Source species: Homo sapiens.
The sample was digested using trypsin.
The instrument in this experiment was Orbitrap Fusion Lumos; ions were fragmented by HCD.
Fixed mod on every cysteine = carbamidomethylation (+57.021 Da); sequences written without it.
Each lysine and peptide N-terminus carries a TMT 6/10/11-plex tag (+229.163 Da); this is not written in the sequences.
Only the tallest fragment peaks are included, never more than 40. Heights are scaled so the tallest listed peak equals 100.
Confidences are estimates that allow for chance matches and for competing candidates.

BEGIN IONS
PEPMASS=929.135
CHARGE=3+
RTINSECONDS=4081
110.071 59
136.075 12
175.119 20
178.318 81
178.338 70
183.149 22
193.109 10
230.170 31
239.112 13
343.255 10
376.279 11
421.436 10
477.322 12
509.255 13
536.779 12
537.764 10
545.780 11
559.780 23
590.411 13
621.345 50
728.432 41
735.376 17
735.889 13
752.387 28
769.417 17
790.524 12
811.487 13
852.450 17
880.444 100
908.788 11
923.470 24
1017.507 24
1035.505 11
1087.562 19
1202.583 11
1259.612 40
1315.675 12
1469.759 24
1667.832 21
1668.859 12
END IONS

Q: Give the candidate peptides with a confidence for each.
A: LYDMQHTPTPIGDETEPTIIER
Assignment confidence: 0.99
Next best: none found

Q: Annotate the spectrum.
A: b5 880.44 | imm(H) 110.07 | b3 621.35 | y6 728.43 | y11 1259.61 | whole tag 230.17 | b4 752.39 | y13 1469.76 | b6 1017.51 | b7(2+) 559.78 | y1 175.12 | y9 1087.56 | y13(2+) 735.38 | a5 852.45 | b6(2+) 509.26 | internal-HT 239.11 | imm(Y) 136.08 | y10 1202.58 | b1 343.26

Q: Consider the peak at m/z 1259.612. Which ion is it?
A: m/z 1259.612 is y11: the last 11 residues (GDETEPTIIER), charge 1+.

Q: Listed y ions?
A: y1, y6, y9, y10, y11 and y13.